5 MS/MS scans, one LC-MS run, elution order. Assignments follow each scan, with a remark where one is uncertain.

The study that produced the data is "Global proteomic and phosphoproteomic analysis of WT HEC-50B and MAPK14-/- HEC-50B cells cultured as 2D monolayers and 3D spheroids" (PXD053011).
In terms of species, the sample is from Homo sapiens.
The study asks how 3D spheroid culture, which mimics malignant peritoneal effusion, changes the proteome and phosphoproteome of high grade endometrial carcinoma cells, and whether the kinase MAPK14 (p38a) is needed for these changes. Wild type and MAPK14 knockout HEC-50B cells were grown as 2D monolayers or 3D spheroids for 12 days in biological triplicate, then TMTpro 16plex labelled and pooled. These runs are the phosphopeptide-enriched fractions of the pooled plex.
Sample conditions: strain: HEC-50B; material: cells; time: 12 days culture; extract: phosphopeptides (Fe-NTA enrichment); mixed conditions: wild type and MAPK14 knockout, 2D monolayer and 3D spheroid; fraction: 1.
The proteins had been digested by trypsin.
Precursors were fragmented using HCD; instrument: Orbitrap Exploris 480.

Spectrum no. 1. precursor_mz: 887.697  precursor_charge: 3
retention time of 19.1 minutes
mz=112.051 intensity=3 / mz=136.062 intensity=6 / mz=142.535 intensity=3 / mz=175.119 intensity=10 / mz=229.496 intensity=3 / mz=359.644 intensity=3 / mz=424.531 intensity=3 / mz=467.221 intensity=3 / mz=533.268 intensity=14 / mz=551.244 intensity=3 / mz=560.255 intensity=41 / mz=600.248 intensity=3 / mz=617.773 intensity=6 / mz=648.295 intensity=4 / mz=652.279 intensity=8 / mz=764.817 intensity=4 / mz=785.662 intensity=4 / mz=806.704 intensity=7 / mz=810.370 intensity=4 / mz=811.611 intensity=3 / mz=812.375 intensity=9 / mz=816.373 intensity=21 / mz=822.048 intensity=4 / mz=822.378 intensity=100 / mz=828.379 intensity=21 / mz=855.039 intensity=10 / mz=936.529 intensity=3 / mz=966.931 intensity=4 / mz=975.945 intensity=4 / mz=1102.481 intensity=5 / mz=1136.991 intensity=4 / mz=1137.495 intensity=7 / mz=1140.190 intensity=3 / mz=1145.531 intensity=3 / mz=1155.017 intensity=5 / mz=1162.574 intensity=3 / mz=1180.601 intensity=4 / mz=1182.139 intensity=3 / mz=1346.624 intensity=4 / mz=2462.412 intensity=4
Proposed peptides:
- [TMTpro]-RQS[Phospho]SSSAGDS[Phospho]DGEREDSAAER, 25%
- [TMTpro]-RQSSS[Phospho]SAGDS[Phospho]DGEREDSAAER, 25%
- [TMTpro]-RQSS[Phospho]SSAGDS[Phospho]DGEREDSAAER, 25%
- [TMTpro]-RQSSSS[Phospho]AGDS[Phospho]DGEREDSAAER, 20%
Identified fragments (top candidate): 560.255 is y10++, 533.268 is y5, 175.119 is y1, 855.039 is precursor-H3PO4+++, 652.279 is y12-H3PO4++, 617.773 is y11++, 1102.481 is y10-NH3, 648.295 is y6, 1162.574 is b9-H3PO4, 467.221 is y8++, 1145.531 is b8, 551.244 is y10-H2O++

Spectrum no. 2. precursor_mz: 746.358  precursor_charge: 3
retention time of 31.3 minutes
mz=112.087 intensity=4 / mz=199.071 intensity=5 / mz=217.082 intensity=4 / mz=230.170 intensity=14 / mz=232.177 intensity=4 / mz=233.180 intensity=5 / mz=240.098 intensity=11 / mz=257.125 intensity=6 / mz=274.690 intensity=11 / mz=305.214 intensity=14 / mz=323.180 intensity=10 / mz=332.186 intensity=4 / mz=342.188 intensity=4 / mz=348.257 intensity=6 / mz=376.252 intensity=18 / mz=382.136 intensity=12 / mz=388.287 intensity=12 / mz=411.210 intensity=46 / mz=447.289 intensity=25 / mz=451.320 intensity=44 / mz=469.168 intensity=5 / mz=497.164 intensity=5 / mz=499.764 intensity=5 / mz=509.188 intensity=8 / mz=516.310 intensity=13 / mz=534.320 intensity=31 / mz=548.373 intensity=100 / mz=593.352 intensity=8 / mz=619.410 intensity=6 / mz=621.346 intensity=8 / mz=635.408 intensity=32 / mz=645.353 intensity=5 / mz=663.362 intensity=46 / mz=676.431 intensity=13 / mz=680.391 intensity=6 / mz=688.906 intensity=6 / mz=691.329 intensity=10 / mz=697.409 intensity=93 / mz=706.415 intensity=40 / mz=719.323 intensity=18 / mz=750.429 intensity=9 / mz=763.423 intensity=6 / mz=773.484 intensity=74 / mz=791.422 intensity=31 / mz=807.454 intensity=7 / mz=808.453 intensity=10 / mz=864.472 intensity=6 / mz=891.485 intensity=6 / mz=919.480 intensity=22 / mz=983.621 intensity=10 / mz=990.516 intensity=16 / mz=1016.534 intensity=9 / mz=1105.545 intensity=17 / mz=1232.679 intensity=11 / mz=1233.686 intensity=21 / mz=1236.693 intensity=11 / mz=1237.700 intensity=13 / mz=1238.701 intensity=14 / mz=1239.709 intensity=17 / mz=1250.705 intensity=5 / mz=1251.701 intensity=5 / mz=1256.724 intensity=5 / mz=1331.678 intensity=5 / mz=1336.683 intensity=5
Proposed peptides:
- [TMTpro]-AASEQQADTS[Phospho]GGDSPK[TMTpro], 65%
- [TMTpro]-AASEQQADT[Phospho]SGGDSPK[TMTpro], 30%
Identified fragments (top candidate): 548.373 is y2, 663.362 is b4, 451.320 is y1, 635.408 is y3, 534.320 is b3, 791.422 is b5, 447.289 is b2, 919.480 is b6, 376.252 is b1, 1105.545 is b8, 990.516 is b7, 305.214 is whole tag, 516.310 is b3-H2O, 274.690 is y2++, 750.429 is y4, 807.454 is y5, 864.472 is y6, 348.257 is a1, 763.423 is a5, 891.485 is a6, 257.125 is internal-QQ, 645.353 is b4-H2O, 199.071 is internal-SE-H2O, 217.082 is internal-SE

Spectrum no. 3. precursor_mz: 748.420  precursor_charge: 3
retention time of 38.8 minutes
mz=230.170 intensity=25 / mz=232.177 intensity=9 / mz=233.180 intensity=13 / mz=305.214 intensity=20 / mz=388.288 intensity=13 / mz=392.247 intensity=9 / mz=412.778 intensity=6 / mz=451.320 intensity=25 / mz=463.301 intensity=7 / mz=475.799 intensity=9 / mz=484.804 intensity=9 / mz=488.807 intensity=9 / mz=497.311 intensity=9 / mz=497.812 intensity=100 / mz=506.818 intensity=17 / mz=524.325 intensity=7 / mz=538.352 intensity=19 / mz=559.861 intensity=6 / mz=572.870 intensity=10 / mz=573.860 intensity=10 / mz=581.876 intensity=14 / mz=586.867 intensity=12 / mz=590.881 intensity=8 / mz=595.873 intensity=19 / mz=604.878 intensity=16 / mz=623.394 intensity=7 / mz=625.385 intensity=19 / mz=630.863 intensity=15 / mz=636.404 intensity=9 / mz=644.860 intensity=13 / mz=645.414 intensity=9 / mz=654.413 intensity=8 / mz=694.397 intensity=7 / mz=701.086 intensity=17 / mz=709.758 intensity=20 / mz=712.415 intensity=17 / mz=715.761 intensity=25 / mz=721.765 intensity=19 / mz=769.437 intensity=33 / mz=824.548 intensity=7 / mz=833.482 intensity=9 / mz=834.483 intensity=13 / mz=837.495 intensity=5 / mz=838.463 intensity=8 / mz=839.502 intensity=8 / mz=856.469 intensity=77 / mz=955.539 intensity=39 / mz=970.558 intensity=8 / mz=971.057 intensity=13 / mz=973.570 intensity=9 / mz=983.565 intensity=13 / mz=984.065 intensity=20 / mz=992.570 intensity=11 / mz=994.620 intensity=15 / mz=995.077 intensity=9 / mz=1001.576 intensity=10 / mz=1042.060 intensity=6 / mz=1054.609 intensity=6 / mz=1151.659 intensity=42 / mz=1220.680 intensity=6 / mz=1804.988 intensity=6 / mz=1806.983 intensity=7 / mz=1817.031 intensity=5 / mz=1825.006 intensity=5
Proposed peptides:
- [TMTpro]-SK[TMTpro]TS[Phospho]PVVSGSSSK[TMTpro], 99%
Calculated mass: 2242.2392 Da; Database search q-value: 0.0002
Identified fragments: 497.812 is b4-H3PO4++, 856.469 is y6, 1151.659 is y9, 955.539 is y7, 769.437 is y5, 715.761 is precursor-H3PO4+++, 451.320 is y1, 305.214 is whole tag, 538.352 is y2, 595.873 is b6-H3PO4++, 625.385 is y3, 712.415 is y4, 994.620 is b4-H3PO4, 644.860 is b6++, 645.414 is b7-H3PO4++, 392.247 is b1, 838.463 is y6-H2O, 694.397 is b7++, 463.301 is b3++, 824.548 is b2, 1054.609 is y8, 1220.680 is y10-H3PO4, 412.778 is b2++

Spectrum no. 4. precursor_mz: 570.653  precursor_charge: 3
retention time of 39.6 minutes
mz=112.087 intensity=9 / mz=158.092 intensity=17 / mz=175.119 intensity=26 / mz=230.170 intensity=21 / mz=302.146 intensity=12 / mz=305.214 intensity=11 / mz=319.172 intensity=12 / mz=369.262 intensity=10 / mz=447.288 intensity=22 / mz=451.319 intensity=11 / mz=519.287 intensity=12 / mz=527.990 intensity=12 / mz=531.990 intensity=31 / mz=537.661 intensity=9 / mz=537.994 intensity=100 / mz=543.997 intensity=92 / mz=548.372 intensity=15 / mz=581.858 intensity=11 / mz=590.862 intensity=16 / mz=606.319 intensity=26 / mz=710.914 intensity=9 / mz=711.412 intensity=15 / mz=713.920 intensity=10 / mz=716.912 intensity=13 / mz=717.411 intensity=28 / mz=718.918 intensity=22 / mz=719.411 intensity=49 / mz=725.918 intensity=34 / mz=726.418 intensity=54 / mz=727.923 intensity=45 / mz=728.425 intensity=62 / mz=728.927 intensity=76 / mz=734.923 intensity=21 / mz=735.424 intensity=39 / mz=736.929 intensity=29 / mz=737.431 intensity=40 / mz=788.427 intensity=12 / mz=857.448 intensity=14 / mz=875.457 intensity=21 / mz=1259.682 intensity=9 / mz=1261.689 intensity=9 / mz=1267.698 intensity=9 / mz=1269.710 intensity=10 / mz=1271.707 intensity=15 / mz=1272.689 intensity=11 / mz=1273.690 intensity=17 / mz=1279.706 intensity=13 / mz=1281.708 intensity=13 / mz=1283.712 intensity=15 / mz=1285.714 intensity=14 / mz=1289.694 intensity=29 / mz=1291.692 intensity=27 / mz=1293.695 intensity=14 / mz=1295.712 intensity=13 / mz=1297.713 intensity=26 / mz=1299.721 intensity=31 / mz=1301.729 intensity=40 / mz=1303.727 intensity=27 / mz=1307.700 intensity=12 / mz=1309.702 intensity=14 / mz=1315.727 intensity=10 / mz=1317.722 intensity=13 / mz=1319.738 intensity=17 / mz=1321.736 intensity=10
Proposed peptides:
- [TMTpro]-K[TMTpro]SS[Phospho]ISSISGR, 95%
Calculated mass: 1708.9370 Da
Identified fragments: 537.994 is precursor-H3PO4+++, 175.119 is y1, 606.319 is y6, 447.288 is b3-H3PO4++, 875.457 is y9-H3PO4, 158.092 is y1-NH3, 590.862 is b6-H3PO4++, 302.146 is y3-NH3, 788.427 is y8-H3PO4, 519.287 is y5, 319.172 is y3, 305.214 is whole tag, 369.262 is b1++, 112.087 is imm. R-NH3

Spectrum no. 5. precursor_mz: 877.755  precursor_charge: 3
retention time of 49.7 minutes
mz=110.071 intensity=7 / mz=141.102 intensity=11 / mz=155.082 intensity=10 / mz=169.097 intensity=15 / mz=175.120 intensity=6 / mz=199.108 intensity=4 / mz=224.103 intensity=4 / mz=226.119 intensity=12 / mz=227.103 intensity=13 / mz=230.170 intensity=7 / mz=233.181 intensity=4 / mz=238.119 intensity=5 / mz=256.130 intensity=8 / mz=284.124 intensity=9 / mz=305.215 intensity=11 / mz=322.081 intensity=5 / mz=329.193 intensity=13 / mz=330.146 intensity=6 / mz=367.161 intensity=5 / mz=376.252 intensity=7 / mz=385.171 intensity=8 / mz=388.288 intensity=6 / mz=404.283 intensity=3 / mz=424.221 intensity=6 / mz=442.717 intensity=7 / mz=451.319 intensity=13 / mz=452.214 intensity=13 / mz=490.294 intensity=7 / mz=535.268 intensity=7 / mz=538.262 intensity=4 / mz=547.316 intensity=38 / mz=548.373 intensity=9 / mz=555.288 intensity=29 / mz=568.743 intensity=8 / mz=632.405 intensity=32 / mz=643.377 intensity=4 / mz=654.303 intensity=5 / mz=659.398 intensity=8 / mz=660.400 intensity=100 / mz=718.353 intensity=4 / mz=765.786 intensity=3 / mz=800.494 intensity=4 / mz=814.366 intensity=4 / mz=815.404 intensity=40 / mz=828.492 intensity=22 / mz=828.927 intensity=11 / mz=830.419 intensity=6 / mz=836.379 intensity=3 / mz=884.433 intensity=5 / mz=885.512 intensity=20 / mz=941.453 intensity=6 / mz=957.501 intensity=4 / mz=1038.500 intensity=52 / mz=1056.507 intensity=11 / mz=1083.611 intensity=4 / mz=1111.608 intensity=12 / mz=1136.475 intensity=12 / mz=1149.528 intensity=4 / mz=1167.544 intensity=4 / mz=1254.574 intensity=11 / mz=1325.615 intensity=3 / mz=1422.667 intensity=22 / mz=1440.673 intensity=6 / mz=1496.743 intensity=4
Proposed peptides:
- [TMTpro]-ANGLPAGPEPASEPGS[Phospho]PYPEGPR, 99%
Calculated mass: 2630.2339 Da; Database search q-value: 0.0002
Identified fragments: 660.400 is b4, 1038.500 is y10-H3PO4, 815.404 is y7, 547.316 is b3, 632.405 is a4, 555.288 is y5, 828.492 is b6, 1422.667 is y14-H3PO4, 885.512 is b7, 169.097 is internal-PA, 227.103 is internal-PE, 452.214 is internal-PAGPE, 329.193 is y3, 1111.608 is b9, 1136.475 is y10, 226.119 is internal-PAG, 1254.574 is y12-H3PO4, 141.102 is internal-PA-CO, 305.215 is whole tag, 155.082 is internal-GP, 284.124 is internal-GPE, 568.743 is y10++, 256.130 is internal-PAS, 385.171 is internal-EPAS, 442.717 is y8-H3PO4++, 376.252 is b1, 490.294 is b2, 175.120 is y1, 941.453 is y9-H3PO4, 322.081 is internal-PGS[Phospho], 884.433 is y8-H3PO4, 238.119 is internal-PAS-H2O, 1167.544 is y11-H3PO4, 199.108 is internal-PE-CO, 643.377 is b4-NH3, 538.262 is y5-NH3, 800.494 is a6, 718.353 is y6, 1083.611 is a9, 1325.615 is y13-H3PO4